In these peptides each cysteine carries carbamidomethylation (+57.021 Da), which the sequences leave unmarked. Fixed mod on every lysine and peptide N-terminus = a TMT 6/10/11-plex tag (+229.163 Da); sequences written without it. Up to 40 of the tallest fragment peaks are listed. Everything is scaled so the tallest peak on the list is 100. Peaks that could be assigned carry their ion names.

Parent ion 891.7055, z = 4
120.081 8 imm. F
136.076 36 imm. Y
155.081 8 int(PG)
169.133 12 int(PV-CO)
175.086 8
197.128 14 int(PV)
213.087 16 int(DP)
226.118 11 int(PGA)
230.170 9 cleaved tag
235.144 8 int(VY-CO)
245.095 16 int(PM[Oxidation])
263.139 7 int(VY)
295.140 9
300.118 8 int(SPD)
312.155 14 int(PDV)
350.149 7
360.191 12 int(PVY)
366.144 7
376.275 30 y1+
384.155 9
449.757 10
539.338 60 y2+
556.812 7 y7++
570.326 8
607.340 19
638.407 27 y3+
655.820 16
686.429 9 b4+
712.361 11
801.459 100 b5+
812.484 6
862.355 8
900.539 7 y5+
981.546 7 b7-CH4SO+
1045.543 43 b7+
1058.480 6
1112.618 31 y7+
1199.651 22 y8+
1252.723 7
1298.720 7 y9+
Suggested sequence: LTELDPM[Oxidation]PGASFGSEEPVYVSPDVYVYK - 0.90
Theoretical neutral mass: 3562.7835 Da
Intensity explained: 80%
Bonds covered: 10 of 27
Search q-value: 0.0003
Protein: RNA polymerase factor sigma-54 (rpoN, A0A6P1ZBH7)
Organism: Oceanidesulfovibrio marinus

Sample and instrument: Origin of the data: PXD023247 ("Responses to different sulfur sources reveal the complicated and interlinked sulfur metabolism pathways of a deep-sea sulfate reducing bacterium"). Biological source: Oceanidesulfovibrio marinus. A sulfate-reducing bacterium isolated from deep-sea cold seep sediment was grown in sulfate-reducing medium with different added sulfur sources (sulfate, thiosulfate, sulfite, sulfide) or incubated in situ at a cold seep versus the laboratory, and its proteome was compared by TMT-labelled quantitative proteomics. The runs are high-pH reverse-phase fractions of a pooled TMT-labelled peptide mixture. Sample conditions: run type: fraction series; strain: CS1; material: cells. Peptides were produced with trypsin as the protease. These are HCD spectra acquired on Q Exactive Plus.